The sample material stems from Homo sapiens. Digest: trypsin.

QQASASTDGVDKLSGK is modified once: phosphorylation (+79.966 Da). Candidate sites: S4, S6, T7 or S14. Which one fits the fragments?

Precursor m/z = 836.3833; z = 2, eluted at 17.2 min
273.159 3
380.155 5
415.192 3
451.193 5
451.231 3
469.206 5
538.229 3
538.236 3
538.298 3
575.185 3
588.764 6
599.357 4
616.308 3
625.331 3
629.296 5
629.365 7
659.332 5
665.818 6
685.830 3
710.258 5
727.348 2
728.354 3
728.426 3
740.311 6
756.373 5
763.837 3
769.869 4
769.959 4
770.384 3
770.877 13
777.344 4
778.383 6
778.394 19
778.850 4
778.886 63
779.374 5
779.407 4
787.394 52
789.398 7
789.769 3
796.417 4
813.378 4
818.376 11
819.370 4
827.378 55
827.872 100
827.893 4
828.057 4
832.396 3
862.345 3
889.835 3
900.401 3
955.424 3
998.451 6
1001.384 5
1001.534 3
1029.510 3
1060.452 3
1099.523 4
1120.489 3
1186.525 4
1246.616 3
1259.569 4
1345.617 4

Ion(s) y6+ at 727.348, y9+ at 998.451 and b11+ at 1060.452: match for S14, no match for T7. Supporting ion data: y9+ at 998.451, b11+ at 1060.452 and y10+ at 1099.523. Fit: S14, not S6. The ions y12++ at 629.296, y9+ at 998.451 and y11+ at 1186.525 fit S14 and not S4. The location is S14: QQASASTDGVDKLS[Phospho]GK.

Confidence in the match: firm
Labelled peaks: y3-H3PO4+ (273.159); b4+ (415.192); b5-NH3+ (469.206); y12++ (629.296); y6-H3PO4+ (629.365); y14-H3PO4++ (659.332); b14-H3PO4++ (685.830); y6+ (727.348); y7-H3PO4+ (728.426); y15-NH3++ (763.837); prec-H3PO4++ (787.394); prec-H2O++ (827.378); prec-NH3++ (827.872); y9+ (998.451); y10-H3PO4+ (1001.534); b11+ (1060.452); y10+ (1099.523); y11+ (1186.525); y13-H3PO4+ (1246.616)